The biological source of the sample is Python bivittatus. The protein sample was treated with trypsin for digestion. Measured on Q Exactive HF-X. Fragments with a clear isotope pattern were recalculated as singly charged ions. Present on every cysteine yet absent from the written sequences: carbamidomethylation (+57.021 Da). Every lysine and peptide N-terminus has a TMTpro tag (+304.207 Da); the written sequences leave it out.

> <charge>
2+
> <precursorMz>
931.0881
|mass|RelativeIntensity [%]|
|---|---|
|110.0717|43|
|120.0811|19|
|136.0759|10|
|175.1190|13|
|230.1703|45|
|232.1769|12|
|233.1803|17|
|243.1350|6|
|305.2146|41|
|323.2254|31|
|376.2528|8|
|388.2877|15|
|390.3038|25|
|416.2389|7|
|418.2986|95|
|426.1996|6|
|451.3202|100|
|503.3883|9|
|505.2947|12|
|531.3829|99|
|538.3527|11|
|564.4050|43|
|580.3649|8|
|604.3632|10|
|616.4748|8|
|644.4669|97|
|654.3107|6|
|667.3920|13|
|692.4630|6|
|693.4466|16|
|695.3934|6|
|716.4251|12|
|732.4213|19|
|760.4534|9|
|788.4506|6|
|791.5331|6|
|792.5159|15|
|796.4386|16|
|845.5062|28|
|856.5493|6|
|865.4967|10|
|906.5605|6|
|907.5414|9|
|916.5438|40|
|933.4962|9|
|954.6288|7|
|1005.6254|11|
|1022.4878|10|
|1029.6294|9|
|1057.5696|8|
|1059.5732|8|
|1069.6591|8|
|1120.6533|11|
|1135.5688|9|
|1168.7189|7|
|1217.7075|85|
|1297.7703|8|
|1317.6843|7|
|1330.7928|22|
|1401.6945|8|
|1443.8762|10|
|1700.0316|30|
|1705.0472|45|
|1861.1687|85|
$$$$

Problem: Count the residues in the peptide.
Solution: Number of residues: 11.

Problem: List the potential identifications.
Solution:
1. LILPNVDVQ[Deamidated]LK	0.99

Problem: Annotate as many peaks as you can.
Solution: int. Q[Deamidated]L = 243.1350, cleaved tag = 305.2146, a1+ = 390.3038, b1+ = 418.2986, int. PNVD = 426.1996, y1+ = 451.3202, a2+ = 503.3883, b2+ = 531.3829, y2+ = 564.4050, a3+ = 616.4748, b3+ = 644.4669, int. PNVDVQ[Deamidated] = 654.3107, y3+ = 693.4466, y4+ = 792.5159, y5+ = 907.5414, b6+ = 954.6288, b7+ = 1069.6591, y7+ = 1120.6533, b8+ = 1168.7189, y8+ = 1217.7075, b9+ = 1297.7703, y9+ = 1330.7928, y10+ = 1443.8762, parent+ = 1861.1687

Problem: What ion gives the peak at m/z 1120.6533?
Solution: It is y7+ at m/z 1120.6533: the last 7 residues (NVDVQLK), charge 1+.